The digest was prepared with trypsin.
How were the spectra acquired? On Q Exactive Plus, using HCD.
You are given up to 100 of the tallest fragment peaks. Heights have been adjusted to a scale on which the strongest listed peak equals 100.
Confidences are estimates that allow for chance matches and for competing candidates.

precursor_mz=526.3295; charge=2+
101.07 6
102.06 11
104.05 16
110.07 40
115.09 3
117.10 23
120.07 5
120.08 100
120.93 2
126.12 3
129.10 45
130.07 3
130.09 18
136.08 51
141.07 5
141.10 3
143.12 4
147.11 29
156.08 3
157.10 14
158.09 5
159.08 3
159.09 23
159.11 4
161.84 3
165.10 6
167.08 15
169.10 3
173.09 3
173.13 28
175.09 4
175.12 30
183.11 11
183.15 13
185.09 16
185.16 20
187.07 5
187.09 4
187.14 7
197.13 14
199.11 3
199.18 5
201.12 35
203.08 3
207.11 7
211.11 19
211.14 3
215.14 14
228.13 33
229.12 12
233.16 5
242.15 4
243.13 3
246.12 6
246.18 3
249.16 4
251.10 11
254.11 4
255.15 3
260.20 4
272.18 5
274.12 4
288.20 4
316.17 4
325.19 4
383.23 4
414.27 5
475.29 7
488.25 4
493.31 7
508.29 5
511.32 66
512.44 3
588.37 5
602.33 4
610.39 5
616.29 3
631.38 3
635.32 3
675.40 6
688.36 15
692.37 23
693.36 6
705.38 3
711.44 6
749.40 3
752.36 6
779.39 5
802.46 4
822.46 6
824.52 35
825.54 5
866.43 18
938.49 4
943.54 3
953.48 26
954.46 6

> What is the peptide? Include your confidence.
VQLTVPPGIK, confident, 99%

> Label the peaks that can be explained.
511.32: y5
129.10: y1-H2O
824.52: y8
228.13: b2
147.11: y1
211.11: b2-NH3
130.09: y1-NH3
101.07: imm(Q)
711.44: y7
414.27: y4
610.39: y6
260.20: y2

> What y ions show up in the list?
y1, y2, y4, y5, y6, y7 and y8.

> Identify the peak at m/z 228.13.
The ion b2 gives the peak at m/z 228.13; it corresponds to the first 2 residues (VQ), charge 1+.

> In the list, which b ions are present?
b2.